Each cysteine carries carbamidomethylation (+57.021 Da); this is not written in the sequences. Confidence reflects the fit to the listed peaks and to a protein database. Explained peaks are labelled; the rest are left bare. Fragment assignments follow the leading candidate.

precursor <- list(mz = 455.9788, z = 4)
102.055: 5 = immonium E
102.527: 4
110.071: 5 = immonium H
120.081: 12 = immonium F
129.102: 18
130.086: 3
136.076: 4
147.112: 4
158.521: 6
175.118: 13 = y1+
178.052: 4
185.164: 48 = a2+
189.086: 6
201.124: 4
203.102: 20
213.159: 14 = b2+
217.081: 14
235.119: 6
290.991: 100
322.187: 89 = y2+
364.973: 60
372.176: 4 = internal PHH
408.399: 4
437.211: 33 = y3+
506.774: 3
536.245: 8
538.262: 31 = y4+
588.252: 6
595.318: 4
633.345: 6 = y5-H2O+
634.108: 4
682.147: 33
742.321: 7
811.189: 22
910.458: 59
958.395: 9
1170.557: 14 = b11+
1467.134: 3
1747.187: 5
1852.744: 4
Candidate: VLSEPHHPSGELTDFR (prob. 90%)
Mods: none; Elemental formula: C80H121N23O26; Error: +0.4 ppm; Intensity explained: 39%; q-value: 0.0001; Source protein: Acylphosphatase (yccX, P0AB66); Location: 75-90; Residues the ladder does not order: V1-L2, S3-E11

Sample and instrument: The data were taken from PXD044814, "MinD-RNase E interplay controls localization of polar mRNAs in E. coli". In terms of species, the sample is from Escherichia coli. The sample: strain: chi1488 (minicell-producing); material: minicells (cell poles); extract: anti-GFP pull-down of MS2-GFP-bound RNA, on-bead tryptic digest. Peptides were generated by digestion with trypsin. The experiment used Q Exactive Plus as its mass spectrometer. Fragment peaks have been charge-reduced to 1+ wherever their charge could be determined.